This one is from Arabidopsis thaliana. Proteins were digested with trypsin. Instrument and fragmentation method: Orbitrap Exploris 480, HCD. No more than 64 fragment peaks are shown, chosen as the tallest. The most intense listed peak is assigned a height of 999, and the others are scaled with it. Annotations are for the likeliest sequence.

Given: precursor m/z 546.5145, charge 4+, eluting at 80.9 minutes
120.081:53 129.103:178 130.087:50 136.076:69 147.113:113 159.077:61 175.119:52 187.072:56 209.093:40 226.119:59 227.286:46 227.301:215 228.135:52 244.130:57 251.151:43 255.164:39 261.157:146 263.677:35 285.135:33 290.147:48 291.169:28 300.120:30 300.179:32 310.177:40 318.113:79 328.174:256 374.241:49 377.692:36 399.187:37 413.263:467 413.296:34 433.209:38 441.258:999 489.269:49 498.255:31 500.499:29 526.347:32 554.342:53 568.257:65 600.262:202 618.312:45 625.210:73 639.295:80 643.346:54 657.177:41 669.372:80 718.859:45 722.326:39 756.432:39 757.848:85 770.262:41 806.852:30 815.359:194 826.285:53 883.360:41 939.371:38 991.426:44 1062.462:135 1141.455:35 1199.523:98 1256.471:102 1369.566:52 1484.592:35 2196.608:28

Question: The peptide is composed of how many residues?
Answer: 19 residues in total.

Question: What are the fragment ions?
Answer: y1 (147.113), y2 (261.157), y3 (374.241), y4 (489.269), y5 (618.312), y8 (991.426), y9 (1062.462), y10 (1199.523), y10^2+ (600.262), y12^2+ (722.326), y13^2+ (757.848), y14^2+ (815.359), b3 (328.174), b4 (441.258), b5 (554.342), b6 (669.372), b13^2+ (718.859), y1-H2O (129.103), y1-NH3 (130.087), y2-NH3 (244.130), y14-NH3^2+ (806.852), a3 (300.179), a4 (413.263), a5 (526.347), int. DA-CO (159.077), int. DA (187.072), int. NL (228.135), int. LH (251.151), int. DAM (318.113)

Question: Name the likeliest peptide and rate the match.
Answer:
- RGNLIDAMLHADEEEDINK (confidence 99%)

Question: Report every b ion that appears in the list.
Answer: b3, b4, b5, b6 and b13.

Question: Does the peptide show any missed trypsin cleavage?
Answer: Number missed: 1, directly after R1.

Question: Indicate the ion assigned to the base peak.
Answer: The signal at m/z 441.258 is annotated b4: the first 4 residues (RGNL), charge 1+.

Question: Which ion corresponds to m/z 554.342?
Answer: What appears at m/z 554.342 is b5, namely the first 5 residues (RGNLI), charge 1+.